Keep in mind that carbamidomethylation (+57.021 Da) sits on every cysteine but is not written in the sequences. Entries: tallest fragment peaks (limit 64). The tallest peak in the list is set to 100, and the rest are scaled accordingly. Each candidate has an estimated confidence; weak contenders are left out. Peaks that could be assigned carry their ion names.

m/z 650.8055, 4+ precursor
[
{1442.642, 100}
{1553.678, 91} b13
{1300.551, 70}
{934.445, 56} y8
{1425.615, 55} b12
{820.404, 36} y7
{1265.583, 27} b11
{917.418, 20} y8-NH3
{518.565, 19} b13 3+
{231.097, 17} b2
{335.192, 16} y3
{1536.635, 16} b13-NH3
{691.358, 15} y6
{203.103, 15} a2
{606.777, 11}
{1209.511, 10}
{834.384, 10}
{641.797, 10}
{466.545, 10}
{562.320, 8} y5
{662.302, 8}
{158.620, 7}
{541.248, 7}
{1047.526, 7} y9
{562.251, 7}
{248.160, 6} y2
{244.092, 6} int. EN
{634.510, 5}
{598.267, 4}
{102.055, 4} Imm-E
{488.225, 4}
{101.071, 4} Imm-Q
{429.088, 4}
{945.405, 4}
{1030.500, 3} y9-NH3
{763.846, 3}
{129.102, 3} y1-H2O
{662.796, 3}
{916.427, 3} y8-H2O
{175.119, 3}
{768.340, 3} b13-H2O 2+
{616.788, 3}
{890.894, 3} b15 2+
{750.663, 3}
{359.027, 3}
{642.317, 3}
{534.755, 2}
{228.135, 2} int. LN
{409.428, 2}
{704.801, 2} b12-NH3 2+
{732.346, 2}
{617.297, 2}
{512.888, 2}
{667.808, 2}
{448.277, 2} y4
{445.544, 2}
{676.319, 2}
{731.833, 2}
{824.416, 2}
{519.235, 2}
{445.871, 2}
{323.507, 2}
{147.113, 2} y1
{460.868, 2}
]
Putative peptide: TEENKIQHNGNCQLNEENLSTK [confident, 99%]
Modified residues: only the fixed ones; Molecular formula: C104H170N34O42S; Precursor error: -0.1 ppm; Share of listed intensity explained: 58%; Cleavages seen: 12 of 21; Organism: Homo sapiens; Neutral mass: 2599.193 Da; Order not fixed by the main ion series: T1-E2, E3-N11

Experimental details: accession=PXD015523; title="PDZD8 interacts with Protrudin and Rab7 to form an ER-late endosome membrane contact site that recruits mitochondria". Organism: Homo sapiens. Recorded for this sample: strain: HCT116; material: cells; treatment: DSP crosslinking; extract: immunoprecipitation, on-bead tryptic digest. Proteolysis was carried out with trypsin. Spectra were acquired on Q Exactive Plus. The peak lists were processed by MaxQuant, which moves fragments of known charge to their 1+ m/z.